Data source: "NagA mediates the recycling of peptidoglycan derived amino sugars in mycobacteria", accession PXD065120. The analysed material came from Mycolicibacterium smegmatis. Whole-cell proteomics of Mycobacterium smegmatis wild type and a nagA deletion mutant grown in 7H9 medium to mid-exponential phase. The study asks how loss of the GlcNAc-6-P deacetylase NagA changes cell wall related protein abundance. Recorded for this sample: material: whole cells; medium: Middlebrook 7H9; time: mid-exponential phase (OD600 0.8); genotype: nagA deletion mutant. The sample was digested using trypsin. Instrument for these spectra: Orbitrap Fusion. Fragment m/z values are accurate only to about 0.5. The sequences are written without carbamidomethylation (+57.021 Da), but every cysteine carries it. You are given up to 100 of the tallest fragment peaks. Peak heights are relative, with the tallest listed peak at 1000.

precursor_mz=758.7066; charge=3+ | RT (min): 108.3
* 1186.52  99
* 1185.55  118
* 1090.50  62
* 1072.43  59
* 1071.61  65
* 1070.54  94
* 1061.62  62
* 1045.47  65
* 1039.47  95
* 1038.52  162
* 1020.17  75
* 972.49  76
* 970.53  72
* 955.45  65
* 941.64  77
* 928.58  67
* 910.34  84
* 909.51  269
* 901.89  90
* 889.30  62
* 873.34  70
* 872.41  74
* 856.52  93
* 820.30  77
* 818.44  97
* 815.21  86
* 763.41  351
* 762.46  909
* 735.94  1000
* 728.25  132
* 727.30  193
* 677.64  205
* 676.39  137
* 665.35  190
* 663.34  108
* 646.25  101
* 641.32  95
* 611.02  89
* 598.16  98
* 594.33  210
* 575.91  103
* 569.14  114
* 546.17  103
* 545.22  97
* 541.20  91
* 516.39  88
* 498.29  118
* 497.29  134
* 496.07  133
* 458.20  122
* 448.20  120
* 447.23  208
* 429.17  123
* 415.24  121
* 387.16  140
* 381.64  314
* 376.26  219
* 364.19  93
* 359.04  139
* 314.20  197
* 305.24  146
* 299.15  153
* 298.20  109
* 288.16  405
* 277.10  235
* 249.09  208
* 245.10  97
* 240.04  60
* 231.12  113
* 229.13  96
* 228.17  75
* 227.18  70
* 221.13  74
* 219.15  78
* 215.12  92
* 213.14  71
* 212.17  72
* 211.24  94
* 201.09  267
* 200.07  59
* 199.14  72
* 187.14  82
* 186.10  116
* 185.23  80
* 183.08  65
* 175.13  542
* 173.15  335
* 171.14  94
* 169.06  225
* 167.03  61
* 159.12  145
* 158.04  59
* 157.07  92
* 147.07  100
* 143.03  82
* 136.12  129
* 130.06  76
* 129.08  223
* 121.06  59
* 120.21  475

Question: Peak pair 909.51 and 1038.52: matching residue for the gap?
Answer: The gap amounts to 129.01; the matching residue is glutamate (E) at residue mass 129.04.

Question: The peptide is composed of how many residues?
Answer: It has 21 residues.

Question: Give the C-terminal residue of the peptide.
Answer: K, that is, lysine.

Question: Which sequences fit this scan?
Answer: TVFWNGPMGVFEFPAFAAGTK - 98%

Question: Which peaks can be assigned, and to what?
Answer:
ion	m/z
immonium F	120.21
y1-H2O	129.08
y1	147.07
immonium W	159.12
a2	173.15
b2-H2O	183.08
b2	201.09
y2-NH3	231.12
y3-NH3	288.16
y3	305.24
y4	376.26
y8^2	381.64
y5	447.23
b10^2	545.22
y6	594.33
y7	665.35
y8	762.46
y8 iso1	763.41
y9	909.51
y9 iso1	910.34
b9-H2O	972.49
y10	1038.52
y10 iso1	1039.47
y11	1185.55
y11 iso1	1186.52

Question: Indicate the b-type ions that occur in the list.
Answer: b2 and b10.

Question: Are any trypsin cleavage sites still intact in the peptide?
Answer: Zero missed sites.